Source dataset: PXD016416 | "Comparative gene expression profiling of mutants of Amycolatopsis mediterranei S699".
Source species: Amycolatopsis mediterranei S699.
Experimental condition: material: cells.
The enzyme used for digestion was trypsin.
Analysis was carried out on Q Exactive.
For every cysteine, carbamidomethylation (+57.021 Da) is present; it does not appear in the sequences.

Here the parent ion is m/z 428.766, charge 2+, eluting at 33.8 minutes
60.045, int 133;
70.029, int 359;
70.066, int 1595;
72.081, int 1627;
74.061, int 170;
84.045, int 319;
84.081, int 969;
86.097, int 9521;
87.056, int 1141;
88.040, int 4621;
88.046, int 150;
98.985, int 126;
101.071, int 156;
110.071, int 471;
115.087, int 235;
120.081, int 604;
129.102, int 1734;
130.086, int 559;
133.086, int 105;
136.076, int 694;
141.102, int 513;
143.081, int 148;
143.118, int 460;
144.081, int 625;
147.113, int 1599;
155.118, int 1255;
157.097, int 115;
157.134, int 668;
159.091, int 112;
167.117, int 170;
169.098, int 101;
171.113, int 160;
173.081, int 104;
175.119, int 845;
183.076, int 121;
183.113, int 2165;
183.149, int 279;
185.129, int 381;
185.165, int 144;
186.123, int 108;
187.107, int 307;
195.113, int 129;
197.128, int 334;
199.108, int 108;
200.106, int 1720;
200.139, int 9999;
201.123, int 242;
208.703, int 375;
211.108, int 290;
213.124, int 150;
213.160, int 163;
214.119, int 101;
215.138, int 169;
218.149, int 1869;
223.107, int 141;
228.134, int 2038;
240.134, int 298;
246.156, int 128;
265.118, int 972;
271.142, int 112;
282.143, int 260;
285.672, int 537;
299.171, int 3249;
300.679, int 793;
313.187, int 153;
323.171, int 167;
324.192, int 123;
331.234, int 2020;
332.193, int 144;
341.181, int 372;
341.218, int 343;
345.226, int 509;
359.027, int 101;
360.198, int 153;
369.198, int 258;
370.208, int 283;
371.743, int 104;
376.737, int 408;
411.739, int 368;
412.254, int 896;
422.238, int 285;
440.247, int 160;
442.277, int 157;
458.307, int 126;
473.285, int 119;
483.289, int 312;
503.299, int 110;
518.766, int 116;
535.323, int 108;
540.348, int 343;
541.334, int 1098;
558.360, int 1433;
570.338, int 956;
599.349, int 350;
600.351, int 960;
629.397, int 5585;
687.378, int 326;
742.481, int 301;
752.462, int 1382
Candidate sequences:
- NLAQVIAK	confident, 99%
Cleavages seen: 6 of 7
Protein: NADP-dependent oxidoreductase (RAM_02270, A0A9R0NQW4)
Location: 261-268
Measured neutral mass: 855.517 Da
Explained peaks: 200.139 a2, 86.097 Imm-L/I, 629.397 y6, 299.171 b3, 228.134 b2, 331.234 y3, 218.149 y2, 129.102 y1-H2O, 72.081 Imm-V, 147.113 y1, 558.360 y5, 87.056 a1, 541.334 y5-NH3, 84.081 Imm-K-NH3, 412.254 LAQV internal, 157.134 LA-CO internal, 130.086 y1-NH3, 185.129 LA internal, 341.218 QVI internal, 84.045 Imm-Q-NH3, 742.481 y7, 211.108 b2-NH3, 282.143 b3-NH3, 201.123 y2-NH3, 213.160 VI internal, 101.071 Imm-Q, 313.187 LAQ internal, 185.165 VI-CO internal, 371.743 y7^2